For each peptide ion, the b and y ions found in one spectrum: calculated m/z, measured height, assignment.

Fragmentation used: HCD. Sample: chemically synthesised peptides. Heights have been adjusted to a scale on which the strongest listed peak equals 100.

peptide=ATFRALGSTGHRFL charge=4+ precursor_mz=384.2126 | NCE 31
```
moz=132.102; h=16; ann=y1
moz=173.092; h=17; ann=b2
moz=238.634; h=3; ann=b4(2+)
moz=279.170; h=4; ann=y2
moz=286.669; h=40; ann=y4(2+)
moz=315.180; h=41; ann=y5(2+)
moz=365.703; h=25; ann=y6(2+)
moz=409.219; h=13; ann=y7(2+)
moz=435.271; h=34; ann=y3
moz=437.730; h=21; ann=y8(2+)
moz=453.246; h=6; ann=b9(2+)
moz=454.586; h=46; ann=y12(3+)
moz=476.262; h=21; ann=b4
moz=488.269; h=28; ann=y13(3+)
moz=547.299; h=5; ann=b5
moz=572.330; h=46; ann=y4
moz=607.841; h=5; ann=y11(2+)
moz=629.352; h=100; ann=y5
moz=660.383; h=13; ann=b6
moz=681.375; h=9; ann=y12(2+)
moz=730.399; h=26; ann=y6
moz=817.432; h=7; ann=y7
moz=874.453; h=13; ann=y8
```

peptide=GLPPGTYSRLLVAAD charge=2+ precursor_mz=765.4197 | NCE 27
```
moz=578.330; h=4; ann=b11(2+)
moz=627.864; h=1; ann=b12(2+)
moz=631.841; h=2; ann=y12(2+)
moz=663.382; h=1; ann=b13(2+)
moz=680.367; h=100; ann=y13(2+)
moz=1262.674; h=4; ann=y12
```

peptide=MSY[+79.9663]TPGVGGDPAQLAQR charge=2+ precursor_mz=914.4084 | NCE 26
```
moz=175.119; h=4; ann=y1
moz=219.080; h=3; ann=b2
moz=303.178; h=3; ann=y2
moz=374.215; h=11; ann=y3
moz=462.109; h=20; ann=b3
moz=487.299; h=5; ann=y4
moz=563.157; h=71; ann=b4
moz=615.357; h=4; ann=y5
moz=633.333; h=66; ann=y13(2+)
moz=683.857; h=17; ann=y14(2+)
moz=717.231; h=5; ann=b6
moz=783.447; h=56; ann=y7
moz=816.300; h=26; ann=b7
moz=873.321; h=4; ann=b8
moz=955.496; h=14; ann=y9
moz=1012.517; h=87; ann=y10
moz=1045.370; h=11; ann=b10
moz=1111.585; h=11; ann=y11
moz=1168.607; h=10; ann=y12
moz=1265.660; h=100; ann=y13
moz=1366.707; h=11; ann=y14
```

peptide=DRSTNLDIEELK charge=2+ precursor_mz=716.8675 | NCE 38
```
moz=147.113; h=39; ann=y1
moz=260.197; h=33; ann=y2
moz=272.135; h=5; ann=b2
moz=344.175; h=2; ann=b6(2+)
moz=359.167; h=2; ann=b3
moz=389.239; h=7; ann=y3
moz=401.688; h=8; ann=b7(2+)
moz=458.230; h=3; ann=b8(2+)
moz=460.215; h=2; ann=b4
moz=518.282; h=6; ann=y4
moz=522.751; h=1; ann=b9(2+)
moz=574.258; h=11; ann=b5
moz=631.366; h=8; ann=y5
moz=659.354; h=12; ann=y11(2+)
moz=687.342; h=16; ann=b6
moz=746.393; h=3; ann=y6
moz=802.369; h=100; ann=b7
moz=859.477; h=1; ann=y7
moz=915.453; h=19; ann=b8
moz=973.520; h=1; ann=y8
moz=1044.496; h=31; ann=b9
moz=1161.600; h=2; ann=y10
moz=1173.538; h=40; ann=b10
moz=1286.622; h=5; ann=b11
```

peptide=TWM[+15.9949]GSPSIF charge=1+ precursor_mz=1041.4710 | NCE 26
```
moz=279.170; h=7; ann=y2
moz=288.134; h=6; ann=b2
moz=366.202; h=2; ann=y3
moz=435.170; h=9; ann=b3
moz=463.255; h=100; ann=y4
moz=492.191; h=4; ann=b4
moz=550.287; h=8; ann=y5
moz=579.223; h=45; ann=b5
moz=607.309; h=6; ann=y6
moz=676.276; h=3; ann=b6
moz=754.344; h=21; ann=y7
moz=763.308; h=11; ann=b7
moz=876.392; h=38; ann=b8
moz=940.423; h=4; ann=y8
```

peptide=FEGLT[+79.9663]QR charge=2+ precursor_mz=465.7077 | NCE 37
```
moz=175.119; h=100; ann=y1
moz=277.118; h=68; ann=b2
moz=303.178; h=97; ann=y2
moz=334.140; h=20; ann=b3
moz=654.297; h=16; ann=y5
```

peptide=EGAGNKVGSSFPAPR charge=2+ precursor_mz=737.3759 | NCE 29
```
moz=175.119; h=3; ann=y1
moz=187.071; h=2; ann=b2
moz=272.172; h=11; ann=y2
moz=429.173; h=6; ann=b5
moz=440.262; h=21; ann=y4
moz=523.293; h=8; ann=y10(2+)
moz=557.268; h=8; ann=b6
moz=580.315; h=2; ann=y11(2+)
moz=587.330; h=6; ann=y5
moz=608.825; h=10; ann=y12(2+)
moz=644.344; h=9; ann=y13(2+)
moz=656.336; h=24; ann=b7
moz=672.855; h=18; ann=y14(2+)
moz=674.362; h=13; ann=y6
moz=761.394; h=10; ann=y7
moz=800.390; h=2; ann=b9
moz=818.416; h=100; ann=y8
moz=917.484; h=75; ann=y9
moz=1034.490; h=6; ann=b11
moz=1045.579; h=14; ann=y10
moz=1159.622; h=3; ann=y11
```

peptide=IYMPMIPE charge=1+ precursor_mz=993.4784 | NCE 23
```
moz=277.155; h=6; ann=b2
moz=358.197; h=56; ann=y3
moz=408.195; h=6; ann=b3
moz=489.238; h=3; ann=y4
moz=505.248; h=8; ann=b4
moz=586.291; h=100; ann=y5
moz=636.288; h=26; ann=b5
moz=717.331; h=22; ann=y6
moz=880.394; h=1; ann=y7
```

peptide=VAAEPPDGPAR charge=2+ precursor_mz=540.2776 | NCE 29
```
moz=171.113; h=25; ann=b2
moz=242.150; h=23; ann=b3
moz=306.659; h=7; ann=y6(2+)
moz=355.185; h=100; ann=y7(2+)
moz=371.193; h=12; ann=b4
moz=400.230; h=16; ann=y4
moz=515.257; h=3; ann=y5
moz=612.310; h=13; ann=y6
moz=709.363; h=93; ann=y7
moz=838.405; h=8; ann=y8
moz=909.442; h=18; ann=y9
moz=980.480; h=4; ann=y10
```